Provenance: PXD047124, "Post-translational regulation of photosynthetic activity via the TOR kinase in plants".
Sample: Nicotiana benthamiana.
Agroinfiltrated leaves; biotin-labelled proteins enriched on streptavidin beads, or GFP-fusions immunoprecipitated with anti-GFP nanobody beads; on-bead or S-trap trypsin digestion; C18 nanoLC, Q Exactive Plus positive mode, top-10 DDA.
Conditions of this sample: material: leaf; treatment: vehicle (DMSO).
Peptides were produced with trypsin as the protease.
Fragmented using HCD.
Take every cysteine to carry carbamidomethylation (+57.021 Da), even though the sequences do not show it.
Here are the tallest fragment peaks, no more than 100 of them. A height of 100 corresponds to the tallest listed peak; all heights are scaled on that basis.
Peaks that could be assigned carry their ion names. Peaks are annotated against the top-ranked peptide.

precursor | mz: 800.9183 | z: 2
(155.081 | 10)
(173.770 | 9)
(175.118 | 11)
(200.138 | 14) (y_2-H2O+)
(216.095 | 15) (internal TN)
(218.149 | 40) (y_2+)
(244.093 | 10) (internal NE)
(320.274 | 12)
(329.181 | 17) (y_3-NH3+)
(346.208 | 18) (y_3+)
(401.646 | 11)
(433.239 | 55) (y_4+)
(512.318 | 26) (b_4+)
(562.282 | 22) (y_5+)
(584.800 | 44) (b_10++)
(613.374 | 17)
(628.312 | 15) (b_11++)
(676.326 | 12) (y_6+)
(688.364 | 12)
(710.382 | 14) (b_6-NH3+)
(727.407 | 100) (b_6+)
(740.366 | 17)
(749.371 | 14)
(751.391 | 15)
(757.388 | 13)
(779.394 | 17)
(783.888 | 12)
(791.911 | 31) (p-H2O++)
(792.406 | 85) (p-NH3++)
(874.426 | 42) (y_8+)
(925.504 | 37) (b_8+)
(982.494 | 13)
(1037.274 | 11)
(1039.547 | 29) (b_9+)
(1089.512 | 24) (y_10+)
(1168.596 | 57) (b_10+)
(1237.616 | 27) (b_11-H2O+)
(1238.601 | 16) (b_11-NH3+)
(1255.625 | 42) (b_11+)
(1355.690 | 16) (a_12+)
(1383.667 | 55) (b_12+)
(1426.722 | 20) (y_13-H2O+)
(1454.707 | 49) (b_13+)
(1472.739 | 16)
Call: RLLETNPTNESQAK 99%
Modifications: none | Calculated mass: 1599.8216 Da | Backbone bonds with an ion: 8 of 13 | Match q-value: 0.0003 | Measured neutral mass: 1599.822 Da | Order not fixed by the main ion series: R1-E4, T5-N6, P7-T8